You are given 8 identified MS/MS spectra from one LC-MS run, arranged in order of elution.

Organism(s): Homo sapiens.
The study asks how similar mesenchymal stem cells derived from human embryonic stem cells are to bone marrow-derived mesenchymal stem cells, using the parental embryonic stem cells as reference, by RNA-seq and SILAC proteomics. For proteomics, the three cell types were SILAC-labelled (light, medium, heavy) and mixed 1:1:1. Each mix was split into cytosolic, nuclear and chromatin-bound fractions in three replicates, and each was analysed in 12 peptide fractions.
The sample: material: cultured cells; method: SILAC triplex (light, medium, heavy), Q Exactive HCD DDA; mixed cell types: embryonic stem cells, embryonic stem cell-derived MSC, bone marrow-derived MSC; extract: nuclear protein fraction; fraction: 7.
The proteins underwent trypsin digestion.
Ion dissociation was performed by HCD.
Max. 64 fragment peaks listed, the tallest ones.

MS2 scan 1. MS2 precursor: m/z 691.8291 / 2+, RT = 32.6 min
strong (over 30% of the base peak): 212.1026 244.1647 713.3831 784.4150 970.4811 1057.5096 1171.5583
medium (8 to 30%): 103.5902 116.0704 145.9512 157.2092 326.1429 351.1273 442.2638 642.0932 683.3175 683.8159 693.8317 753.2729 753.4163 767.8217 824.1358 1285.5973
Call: PNNSGEAPSSPTPK 99%
Formula: C57H91N17O23; Mass error: -2.7 ppm; Species: Homo sapiens
Labelled peaks: 212.10 = b(2), 244.16 = y(2), 326.14 = b(3), 442.26 = y(4), 683.32 = p-NH3(2+), 683.82 = p-NH3(2+)+i, 713.38 = y(7), 784.42 = y(8), 970.48 = y(10), 1057.51 = y(11), 1171.56 = y(12), 1285.60 = y(13)

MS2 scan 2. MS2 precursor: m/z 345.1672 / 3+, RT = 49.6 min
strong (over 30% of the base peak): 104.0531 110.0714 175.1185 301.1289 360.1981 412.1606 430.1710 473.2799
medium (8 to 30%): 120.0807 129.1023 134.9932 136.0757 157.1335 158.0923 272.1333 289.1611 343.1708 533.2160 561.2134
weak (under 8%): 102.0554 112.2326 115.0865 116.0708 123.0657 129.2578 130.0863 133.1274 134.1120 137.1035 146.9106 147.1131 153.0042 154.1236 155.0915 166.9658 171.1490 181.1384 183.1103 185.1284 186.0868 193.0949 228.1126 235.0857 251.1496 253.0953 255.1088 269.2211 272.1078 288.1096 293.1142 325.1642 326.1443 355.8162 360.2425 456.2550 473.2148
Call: HYEMLANR 99%
Formula: C44H68N14O13S; Mass error: -1.3 ppm; Species: Homo sapiens
Labelled peaks: 102.06 = immonium E, 104.05 = immonium M, 110.07 = immonium H, 136.08 = immonium Y, 157.13 = internal-LA-CO, 158.09 = y(1)-NH3, 175.12 = y(1), 185.13 = internal-LA, 186.09 = internal-AN, 272.13 = y(2)-NH3, 289.16 = y(2), 293.11 = internal-YE, 301.13 = b(2), 343.17 = y(3)-NH3, 360.20 = y(3), 412.16 = b(3)-H2O, 430.17 = b(3), 456.26 = y(4)-NH3, 473.28 = y(4), 533.22 = a(4), 561.21 = b(4)

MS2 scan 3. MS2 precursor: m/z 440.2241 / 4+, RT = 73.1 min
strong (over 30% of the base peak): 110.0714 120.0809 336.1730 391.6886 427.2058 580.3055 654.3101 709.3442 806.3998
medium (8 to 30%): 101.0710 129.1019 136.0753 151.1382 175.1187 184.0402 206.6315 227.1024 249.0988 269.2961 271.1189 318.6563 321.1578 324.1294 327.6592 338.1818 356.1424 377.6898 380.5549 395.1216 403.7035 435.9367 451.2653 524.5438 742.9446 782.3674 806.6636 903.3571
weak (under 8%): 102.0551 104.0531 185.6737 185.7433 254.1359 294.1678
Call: RHC[+57.0215]SLQAVPEEIYR 99%
Formula: C75H120N24O23S; Mass error: -0.3 ppm; Species: Homo sapiens
Labelled peaks: 101.07 = immonium Q, 102.06 = immonium E, 110.07 = immonium H, 136.08 = immonium Y, 175.12 = y(1), 227.10 = internal-PE, 271.12 = b(4)(2+), 294.17 = b(2), 318.66 = b(5)-H2O(2+), 321.16 = y(2)-NH3, 327.66 = b(5)(2+), 338.18 = y(2), 356.14 = internal-PEE, 391.69 = b(6)(2+), 403.70 = y(6)(2+), 427.21 = b(7)(2+), 451.27 = y(3), 580.31 = y(4), 654.31 = b(5), 709.34 = y(5), 782.37 = b(6), 806.40 = y(6)

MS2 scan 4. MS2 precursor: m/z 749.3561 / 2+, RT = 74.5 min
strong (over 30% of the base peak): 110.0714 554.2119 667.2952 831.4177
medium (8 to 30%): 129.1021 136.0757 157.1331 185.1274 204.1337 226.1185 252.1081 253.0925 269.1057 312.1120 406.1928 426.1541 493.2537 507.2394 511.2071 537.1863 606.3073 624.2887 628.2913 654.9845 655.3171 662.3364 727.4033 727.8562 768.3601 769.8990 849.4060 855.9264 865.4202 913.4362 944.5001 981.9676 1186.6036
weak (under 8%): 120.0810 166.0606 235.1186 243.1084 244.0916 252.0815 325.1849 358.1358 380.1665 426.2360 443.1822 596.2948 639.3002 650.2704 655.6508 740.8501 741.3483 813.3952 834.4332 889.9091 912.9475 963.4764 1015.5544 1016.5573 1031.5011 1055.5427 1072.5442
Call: [+43.0058]-MHNQIPQVTSDGK 99%
Formula: C61H100N20O22S; Mass error: -4.4 ppm; Species: Homo sapiens
Labelled peaks: 110.07 = immonium H, 129.10 = y(1)-H2O, 204.13 = y(2), 226.12 = internal-PQ, 243.11 = internal-NQ, 252.11 = internal-HN, 312.11 = b(2), 325.18 = internal-PQV, 380.17 = internal-HNQ, 406.19 = y(4), 426.15 = b(3), 426.24 = internal-PQVT, 493.25 = internal-HNQI, 507.24 = y(5), 537.19 = b(4)-NH3, 554.21 = b(4), 606.31 = y(6), 628.29 = internal-PQVTSD, 639.30 = a(5), 650.27 = b(5)-NH3, 662.34 = y(12)(2+), 667.30 = b(5), 740.85 = p-NH3(2+), 741.35 = p-NH3(2+)+i, 831.42 = y(8), 944.50 = y(9), 1055.54 = y(10)-NH3, 1186.60 = y(11)

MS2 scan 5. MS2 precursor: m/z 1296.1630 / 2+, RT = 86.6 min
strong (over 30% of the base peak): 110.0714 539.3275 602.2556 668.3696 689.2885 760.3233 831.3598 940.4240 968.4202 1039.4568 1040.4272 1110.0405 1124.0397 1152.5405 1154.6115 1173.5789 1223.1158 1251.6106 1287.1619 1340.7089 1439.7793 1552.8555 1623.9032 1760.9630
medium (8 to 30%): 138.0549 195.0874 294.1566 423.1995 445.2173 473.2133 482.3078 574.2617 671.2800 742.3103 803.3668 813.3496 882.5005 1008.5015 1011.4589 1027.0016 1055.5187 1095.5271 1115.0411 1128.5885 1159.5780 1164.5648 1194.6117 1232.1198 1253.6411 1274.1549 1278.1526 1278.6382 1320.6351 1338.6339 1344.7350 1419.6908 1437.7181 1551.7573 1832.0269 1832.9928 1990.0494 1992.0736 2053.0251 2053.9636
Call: FSTHESAAHAIVSVNGTTIEGHVVK 99%
Formula: C113H179N33O37; Mass error: -1.0 ppm; Species: Homo sapiens
Labelled peaks: 110.07 = immonium H, 195.09 = internal-GH, 294.16 = internal-GHV, 423.20 = internal-EGHV, 445.22 = a(4), 473.21 = b(4), 482.31 = y(4), 539.33 = y(5), 574.26 = a(5), 602.26 = b(5), 668.37 = y(6), 671.28 = b(6)-H2O, 689.29 = b(6), 742.31 = b(7)-H2O, 760.32 = b(7), 803.37 = a(8), 813.35 = b(8)-H2O, 831.36 = b(8), 882.50 = y(8), 940.42 = a(9), 968.42 = b(9), 1011.46 = a(10), 1027.00 = b(20)(2+), 1039.46 = b(10), 1055.52 = b(21)(2+), 1115.04 = b(22)-H2O(2+), 1124.04 = b(22)(2+), 1128.59 = y(22)(2+), 1152.54 = b(11), 1154.61 = y(11), 1164.56 = b(23)-H2O(2+), 1173.58 = b(23)(2+), 1223.12 = b(24)(2+), 1251.61 = b(12), 1287.16 = p-H2O(2+), 1320.64 = b(13)-H2O, 1338.63 = b(13), 1340.71 = y(13), 1419.69 = b(14)-H2O, 1437.72 = b(14), 1439.78 = y(14), 1551.76 = b(15), 1552.86 = y(15), 1623.90 = y(16), 1760.96 = y(17), 1990.05 = y(20)

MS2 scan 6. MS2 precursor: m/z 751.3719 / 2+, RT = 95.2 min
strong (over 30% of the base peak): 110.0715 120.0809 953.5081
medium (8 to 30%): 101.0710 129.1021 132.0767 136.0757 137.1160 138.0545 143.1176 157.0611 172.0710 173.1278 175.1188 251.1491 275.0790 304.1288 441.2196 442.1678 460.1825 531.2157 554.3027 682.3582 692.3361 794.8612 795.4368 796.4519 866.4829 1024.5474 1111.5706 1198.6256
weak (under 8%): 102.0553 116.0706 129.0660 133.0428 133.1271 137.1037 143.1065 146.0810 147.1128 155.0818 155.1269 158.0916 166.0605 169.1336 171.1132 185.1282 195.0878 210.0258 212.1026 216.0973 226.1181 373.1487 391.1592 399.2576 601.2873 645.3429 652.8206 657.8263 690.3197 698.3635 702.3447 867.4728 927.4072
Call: [+42.0106]-NFSSASALQIHER 99%
Formula: C64H100N20O22; Mass error: -1.9 ppm; Species: Homo sapiens
Labelled peaks: 101.07 = immonium Q, 102.06 = immonium E, 110.07 = immonium H, 120.08 = immonium F, 129.07 = a(1), 157.06 = b(1), 158.09 = y(1)-NH3, 175.12 = y(1), 185.13 = internal-AL, 251.15 = internal-IH, 304.13 = b(2), 373.15 = b(3)-H2O, 391.16 = b(3), 441.22 = y(3), 460.18 = b(4)-H2O, 531.22 = b(5)-H2O, 554.30 = y(4), 682.36 = y(5), 795.44 = y(6), 866.48 = y(7), 953.51 = y(8), 1024.55 = y(9), 1111.57 = y(10), 1198.63 = y(11)

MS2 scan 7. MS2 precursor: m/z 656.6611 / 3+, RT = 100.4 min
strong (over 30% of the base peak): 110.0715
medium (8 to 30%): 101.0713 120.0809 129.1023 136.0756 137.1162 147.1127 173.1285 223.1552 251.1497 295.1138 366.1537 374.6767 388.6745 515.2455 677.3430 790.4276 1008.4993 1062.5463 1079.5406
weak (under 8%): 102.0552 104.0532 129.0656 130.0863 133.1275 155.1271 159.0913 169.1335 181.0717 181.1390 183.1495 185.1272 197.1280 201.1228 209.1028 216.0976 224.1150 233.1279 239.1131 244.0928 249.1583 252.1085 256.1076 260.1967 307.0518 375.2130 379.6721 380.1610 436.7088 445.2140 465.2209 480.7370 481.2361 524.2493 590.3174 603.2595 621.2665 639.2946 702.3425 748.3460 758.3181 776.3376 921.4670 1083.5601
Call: [+43.0058]-NHAVSSHIASMLSSQDLK 99%
Formula: C81H134N26O29S; Mass error: +4.3 ppm; Species: Homo sapiens
Labelled peaks: 101.07 = immonium Q, 104.05 = immonium M, 110.07 = immonium H, 129.10 = y(1)-H2O, 130.09 = y(1)-NH3, 147.11 = y(1), 173.13 = internal-LS-CO, 185.13 = internal-IA, 201.12 = internal-LS, 209.10 = internal-HA, 216.10 = internal-SQ, 223.16 = internal-HI-CO, 244.09 = internal-QD, 251.15 = internal-HI, 260.20 = y(2), 295.11 = b(2), 366.15 = b(3), 379.67 = b(7)-H2O(2+), 380.16 = b(7)-NH3(2+), 388.67 = b(7)(2+), 436.71 = b(8)-NH3(2+), 445.21 = b(8)(2+), 465.22 = b(4), 480.74 = b(9)(2+), 515.25 = b(10)-H2O(2+), 524.25 = b(10)(2+), 590.32 = y(5), 621.27 = b(6)-H2O, 639.29 = b(6), 677.34 = y(6), 748.35 = a(7), 758.32 = b(7)-H2O, 776.34 = b(7), 790.43 = y(7), 921.47 = y(8), 1008.50 = y(9), 1079.54 = y(10)

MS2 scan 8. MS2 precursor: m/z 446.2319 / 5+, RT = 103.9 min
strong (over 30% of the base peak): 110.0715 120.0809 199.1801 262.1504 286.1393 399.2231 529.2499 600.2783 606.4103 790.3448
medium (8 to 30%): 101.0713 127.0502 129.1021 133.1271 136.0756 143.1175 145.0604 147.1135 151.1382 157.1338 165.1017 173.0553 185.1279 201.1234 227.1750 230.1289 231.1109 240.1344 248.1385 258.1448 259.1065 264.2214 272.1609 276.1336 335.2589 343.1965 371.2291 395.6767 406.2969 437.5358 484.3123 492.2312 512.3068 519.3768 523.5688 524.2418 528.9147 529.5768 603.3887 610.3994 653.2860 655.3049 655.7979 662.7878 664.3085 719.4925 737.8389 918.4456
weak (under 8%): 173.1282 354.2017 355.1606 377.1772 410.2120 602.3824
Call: IIGDLLQFQGSHKHEFDSR 99%
Formula: C99H151N29O30; Mass error: +2.2 ppm; Species: Homo sapiens
Labelled peaks: 101.07 = immonium Q, 110.07 = immonium H, 120.08 = immonium F, 127.05 = internal-GS-H2O, 145.06 = internal-GS, 173.06 = internal-GD, 199.18 = a(2), 227.18 = b(2), 248.14 = internal-QF-CO, 262.15 = y(2), 276.13 = internal-QF, 286.14 = internal-IGD, 371.23 = a(4), 377.18 = y(3), 395.68 = y(6)(2+), 399.22 = b(4), 410.21 = internal-GSHK, 484.31 = a(5), 492.23 = y(12)(3+), 512.31 = b(5), 524.24 = y(4), 600.28 = y(10)(2+), 653.29 = y(5), 655.30 = y(11)-H2O(2+), 655.80 = y(11)-NH3(2+), 664.31 = y(11)(2+), 737.84 = y(12)(2+), 790.34 = y(6), 918.45 = y(7)